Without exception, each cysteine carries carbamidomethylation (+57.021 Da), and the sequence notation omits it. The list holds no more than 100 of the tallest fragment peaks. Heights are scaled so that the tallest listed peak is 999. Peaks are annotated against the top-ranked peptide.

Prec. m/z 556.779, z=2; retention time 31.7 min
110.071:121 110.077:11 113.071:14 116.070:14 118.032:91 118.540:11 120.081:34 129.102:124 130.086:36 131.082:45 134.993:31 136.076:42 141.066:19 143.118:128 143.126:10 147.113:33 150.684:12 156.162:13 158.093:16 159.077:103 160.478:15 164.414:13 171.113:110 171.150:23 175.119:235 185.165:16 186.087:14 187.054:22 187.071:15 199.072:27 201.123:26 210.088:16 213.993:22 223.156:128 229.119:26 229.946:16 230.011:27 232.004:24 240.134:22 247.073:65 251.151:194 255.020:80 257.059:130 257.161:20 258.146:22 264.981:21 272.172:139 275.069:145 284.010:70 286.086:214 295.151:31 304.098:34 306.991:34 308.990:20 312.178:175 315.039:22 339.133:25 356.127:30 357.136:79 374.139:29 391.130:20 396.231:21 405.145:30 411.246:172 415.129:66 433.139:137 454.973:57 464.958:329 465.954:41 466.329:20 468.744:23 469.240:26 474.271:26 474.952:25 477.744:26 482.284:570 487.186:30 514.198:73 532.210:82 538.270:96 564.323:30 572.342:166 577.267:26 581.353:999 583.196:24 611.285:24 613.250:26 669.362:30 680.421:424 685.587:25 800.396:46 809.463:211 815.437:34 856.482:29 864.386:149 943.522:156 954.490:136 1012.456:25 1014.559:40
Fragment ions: y1 +R at 175.119 | y2 +H at 312.178 | y3 +V at 411.246 | y4 +A at 482.284 | y5 +V at 581.353 | y6 +V at 680.421 | y7 +E at 809.463 | b2 +[+42.0106]-TC at 304.098 | b3 +E at 433.139 | b4 +V at 532.210 | y1-NH3 at 158.093 | y2-NH3 at 295.151 | y5-NH3 at 564.323 | y7-H2O²⁺ at 396.231 | b2-H2O at 286.086 | b3-H2O at 415.129 | b4-H2O at 514.198 | a1 at 116.070 | a3 at 405.145 | VA-CO internal at 143.118 | VA internal at 171.113 | EV-CO internal at 201.123 | EV internal at 229.119 | Imm-H at 110.071
Putative IDs:
1. [+42.0106]-TCEVVAVHR (confidence 0.99)
Modifications: acetylation on the N-terminus; Molecular formula: C46H77N15O15S; Matched intensity: 51%; Backbone bonds with an ion: 7 of 8; From protein: Chemokine-like protein TAFA-4 (TAFA4, Q96LR4); Position in protein: 52-60; Residues whose order the peaks leave open: T1-C2

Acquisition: Species: Homo sapiens. The method of fragmentation was HCD.